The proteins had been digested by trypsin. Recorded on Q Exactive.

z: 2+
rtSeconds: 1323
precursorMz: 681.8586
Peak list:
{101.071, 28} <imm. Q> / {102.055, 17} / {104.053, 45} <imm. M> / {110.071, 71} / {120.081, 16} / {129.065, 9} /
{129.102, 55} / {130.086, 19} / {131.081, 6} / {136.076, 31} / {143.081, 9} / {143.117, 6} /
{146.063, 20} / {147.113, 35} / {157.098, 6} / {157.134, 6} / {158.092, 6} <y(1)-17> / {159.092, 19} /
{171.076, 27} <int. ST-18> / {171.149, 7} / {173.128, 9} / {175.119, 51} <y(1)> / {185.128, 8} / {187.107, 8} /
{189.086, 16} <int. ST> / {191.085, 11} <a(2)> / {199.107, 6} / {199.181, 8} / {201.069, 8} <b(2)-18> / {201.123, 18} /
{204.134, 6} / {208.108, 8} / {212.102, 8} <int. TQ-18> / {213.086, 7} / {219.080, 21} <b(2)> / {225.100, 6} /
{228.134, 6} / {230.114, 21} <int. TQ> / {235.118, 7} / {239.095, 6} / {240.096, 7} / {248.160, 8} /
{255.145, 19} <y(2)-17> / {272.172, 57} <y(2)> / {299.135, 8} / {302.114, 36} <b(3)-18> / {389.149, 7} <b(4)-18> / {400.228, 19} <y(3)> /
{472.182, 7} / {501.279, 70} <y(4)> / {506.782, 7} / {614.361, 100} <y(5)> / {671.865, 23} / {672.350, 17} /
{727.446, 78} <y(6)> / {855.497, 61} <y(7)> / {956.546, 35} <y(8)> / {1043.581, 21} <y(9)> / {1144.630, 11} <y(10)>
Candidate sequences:
* MSTSTQIITQPR, 0.99
Error: +3.9 ppm | Backbone bonds with an ion: 10 of 11 | Measured neutral mass: 1361.703 Da